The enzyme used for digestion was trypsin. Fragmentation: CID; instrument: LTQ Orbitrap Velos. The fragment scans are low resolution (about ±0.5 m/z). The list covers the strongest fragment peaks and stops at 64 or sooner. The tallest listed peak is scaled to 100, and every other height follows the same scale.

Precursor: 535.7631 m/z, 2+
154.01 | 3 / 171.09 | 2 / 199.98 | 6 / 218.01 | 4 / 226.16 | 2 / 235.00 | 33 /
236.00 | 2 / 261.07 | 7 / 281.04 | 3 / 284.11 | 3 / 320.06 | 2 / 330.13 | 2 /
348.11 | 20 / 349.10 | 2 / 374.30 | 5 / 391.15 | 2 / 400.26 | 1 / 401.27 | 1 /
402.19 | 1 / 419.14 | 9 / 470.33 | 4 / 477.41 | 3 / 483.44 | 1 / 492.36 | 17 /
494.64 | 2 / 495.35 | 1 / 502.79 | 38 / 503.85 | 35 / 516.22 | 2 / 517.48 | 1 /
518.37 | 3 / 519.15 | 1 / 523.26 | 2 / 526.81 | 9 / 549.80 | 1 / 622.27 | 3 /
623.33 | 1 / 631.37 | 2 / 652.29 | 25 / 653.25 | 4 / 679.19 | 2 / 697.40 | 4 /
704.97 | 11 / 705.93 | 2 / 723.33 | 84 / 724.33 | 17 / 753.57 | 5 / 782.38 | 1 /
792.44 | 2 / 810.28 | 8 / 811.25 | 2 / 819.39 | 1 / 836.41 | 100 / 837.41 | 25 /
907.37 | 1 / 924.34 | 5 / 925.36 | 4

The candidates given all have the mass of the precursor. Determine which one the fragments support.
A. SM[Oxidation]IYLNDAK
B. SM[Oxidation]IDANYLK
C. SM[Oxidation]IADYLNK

Candidate C. The b and y ion matches total 9 for A, 8 for B and 12 for C.

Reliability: 0.99
Fragment ions: {"y2": 261.07, "y3": 374.30, "y5": 652.29, "y6": 723.33, "y7": 836.41, "y8^2+": 492.36, "b2": 235.00, "b3": 348.11, "b4": 419.14, "b7": 810.28, "b8": 924.34, "b2-NH3": 218.01, "b3-H2O": 330.13, "b6-H2O": 679.19, "b7-H2O": 792.44, "a4": 391.15, "parent-H2O^2+": 526.81, "y5 13C": 653.25, "y6 13C": 724.33, "b7 13C": 811.25, "y7 13C": 837.41}